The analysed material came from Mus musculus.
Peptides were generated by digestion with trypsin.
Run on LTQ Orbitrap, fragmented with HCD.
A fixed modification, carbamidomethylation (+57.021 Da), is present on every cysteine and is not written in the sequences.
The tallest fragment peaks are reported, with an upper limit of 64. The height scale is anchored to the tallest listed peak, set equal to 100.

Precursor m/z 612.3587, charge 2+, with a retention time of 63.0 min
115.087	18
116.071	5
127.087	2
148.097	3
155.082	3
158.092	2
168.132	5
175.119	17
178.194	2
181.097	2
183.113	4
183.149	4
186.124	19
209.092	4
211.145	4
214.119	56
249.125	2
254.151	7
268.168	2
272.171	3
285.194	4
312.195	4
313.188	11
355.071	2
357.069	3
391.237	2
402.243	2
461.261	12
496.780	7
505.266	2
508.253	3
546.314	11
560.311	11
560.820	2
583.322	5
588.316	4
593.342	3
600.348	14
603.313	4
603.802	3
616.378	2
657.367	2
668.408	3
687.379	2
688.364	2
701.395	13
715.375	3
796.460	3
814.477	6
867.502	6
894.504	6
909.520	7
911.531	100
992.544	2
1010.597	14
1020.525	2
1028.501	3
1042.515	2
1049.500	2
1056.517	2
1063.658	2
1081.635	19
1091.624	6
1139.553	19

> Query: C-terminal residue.
Arginine (R).

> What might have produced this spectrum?
[+28.0313]-NAVPITPTLNR
ID confidence: 90%

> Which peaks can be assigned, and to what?
115.087,a1
158.092,y1-NH3
175.119,y1
183.149,int(PI-CO)
186.124,a2
211.145,int(PI)
214.119,b2
268.168,int(AVP)
285.194,a3
312.195,int(PIT)
313.188,b3
402.243,y3
583.322,y5-NH3
600.348,y5
701.395,y6
796.460,y7-H2O
814.477,y7
894.504,y8-NH3
911.531,y8
1010.597,y9
1081.635,y10

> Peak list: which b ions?
b2 and b3.

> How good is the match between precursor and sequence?
The expected m/z is 612.3590, making the error -0.4 ppm.

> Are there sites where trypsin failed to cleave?
No missed cleavages.

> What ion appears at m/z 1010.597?
You are looking at y9 at m/z 1010.597, which corresponds to the last 9 residues (VPITPTLNR), charge 1+.